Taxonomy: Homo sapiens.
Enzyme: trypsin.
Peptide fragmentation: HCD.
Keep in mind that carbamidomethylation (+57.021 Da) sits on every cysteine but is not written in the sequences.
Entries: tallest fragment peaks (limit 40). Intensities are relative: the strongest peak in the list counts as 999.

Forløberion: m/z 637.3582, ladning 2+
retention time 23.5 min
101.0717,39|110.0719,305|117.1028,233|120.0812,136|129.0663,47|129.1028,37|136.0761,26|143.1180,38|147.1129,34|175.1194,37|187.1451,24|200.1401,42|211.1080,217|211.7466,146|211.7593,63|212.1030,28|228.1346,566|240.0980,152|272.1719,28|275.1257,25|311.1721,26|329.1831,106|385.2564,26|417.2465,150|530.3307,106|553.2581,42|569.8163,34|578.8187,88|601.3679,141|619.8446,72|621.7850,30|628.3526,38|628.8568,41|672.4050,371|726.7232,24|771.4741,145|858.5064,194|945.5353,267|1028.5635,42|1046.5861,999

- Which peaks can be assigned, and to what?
  1046.5861 y(11); 228.1346 b(2); 672.4050 y(7); 945.5353 y(10); 211.1080 b(2)-NH3; 858.5064 y(9); 417.2465 y(4); 771.4741 y(8); 601.3679 y(6); 329.1831 b(3); 530.3307 y(5); 578.8187 y(12)-H2O 2+; 200.1401 a(2); 628.8568 precursor-H2O 2+ iso1; 101.0717 immonium Q; 628.3526 precursor-H2O 2+; 129.1028 y(1)-H2O; 147.1129 y(1); 311.1721 b(3)-H2O

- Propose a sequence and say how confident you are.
  VQTSSVAALGNVK
How sure: 99%
Lower-ranked matches: -

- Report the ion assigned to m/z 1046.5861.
  m/z 1046.5861, ion y(11), the last 11 residues (TSSVAALGNVK), charge 1+.

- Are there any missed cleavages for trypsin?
  No, none.